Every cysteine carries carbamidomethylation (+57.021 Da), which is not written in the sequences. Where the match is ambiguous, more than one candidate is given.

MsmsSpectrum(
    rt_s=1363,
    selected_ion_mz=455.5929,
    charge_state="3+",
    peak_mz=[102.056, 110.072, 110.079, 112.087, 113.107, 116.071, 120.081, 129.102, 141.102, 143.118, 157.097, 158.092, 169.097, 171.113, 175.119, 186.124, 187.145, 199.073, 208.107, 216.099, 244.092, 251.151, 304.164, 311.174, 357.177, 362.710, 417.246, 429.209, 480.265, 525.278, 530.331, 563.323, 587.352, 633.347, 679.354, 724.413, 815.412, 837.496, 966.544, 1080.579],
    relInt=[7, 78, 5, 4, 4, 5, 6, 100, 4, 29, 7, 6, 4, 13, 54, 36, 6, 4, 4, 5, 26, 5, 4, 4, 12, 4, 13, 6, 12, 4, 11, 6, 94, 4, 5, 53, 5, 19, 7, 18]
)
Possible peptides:
1. VGKNELHGLLER	firm
Mods: none; Molecular formula: C59H101N19O18; Calculated monoisotopic mass: 1363.7572 Da; Precursor mass error: -0.2 ppm; Intensity explained: 89%; Cleavages seen: 11 of 11; Measured neutral mass: 1363.757 Da; Residues the ladder does not order: none
Assigned peaks:
a2: 129.102
y5: 587.352
imm H: 110.072
y1: 175.119
y6: 724.413
int GK: 186.124
int GL-CO: 143.118
int NE: 244.092
y7: 837.496
y9: 1080.579
y3: 417.246
int GL: 171.113
int NEL: 357.177
y4: 530.331
y8: 966.544
imm E: 102.056
b2: 157.097
int GKNE: 429.209
y1-NH3: 158.092
int LH: 251.151
int NE-CO: 216.099
y6²⁺: 362.710
y11²⁺: 633.347
imm R-NH3: 112.087
y2: 304.164

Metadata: Organism of origin: Microbacterium sp. Sample details: strain: HG3. Enzymatic digestion was performed using trypsin. Note that the instrument was Q Exactive HF.